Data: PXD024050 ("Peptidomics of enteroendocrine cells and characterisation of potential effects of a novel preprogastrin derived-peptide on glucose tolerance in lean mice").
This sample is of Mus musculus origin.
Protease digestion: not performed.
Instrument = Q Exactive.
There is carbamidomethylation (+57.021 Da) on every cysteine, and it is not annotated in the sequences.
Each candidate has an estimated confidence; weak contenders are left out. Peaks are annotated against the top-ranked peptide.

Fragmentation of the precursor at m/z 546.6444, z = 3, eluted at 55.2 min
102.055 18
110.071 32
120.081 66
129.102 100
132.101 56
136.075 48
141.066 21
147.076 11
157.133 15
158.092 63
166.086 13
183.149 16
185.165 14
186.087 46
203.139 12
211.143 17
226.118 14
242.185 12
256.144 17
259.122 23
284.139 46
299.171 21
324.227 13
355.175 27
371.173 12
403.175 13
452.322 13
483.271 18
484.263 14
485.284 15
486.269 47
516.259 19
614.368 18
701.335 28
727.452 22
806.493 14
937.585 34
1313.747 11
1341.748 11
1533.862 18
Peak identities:
132.10  y1
203.14  y2
486.27  y4
614.37  y5
727.45  y6
937.59  y8
186.09  b2
299.17  b3
701.34  b6
158.09  a2
324.23  int. PLL
355.18  int. PWA
371.17  int. CPL
403.18  int. NKC
452.32  int. PLLK
483.27  int. KPWA
516.26  int. INKC
Candidates:
- NAINKCPLLKPWAL [very high]
Monoisotopic mass: 1636.9123 Da; Mass error: -0.6 ppm; Bonds covered: 8 of 13; Neutral mass: 1636.911 Da; Residues whose order the peaks leave open: N1-A2, N4-C6, P7-L8, P11-W12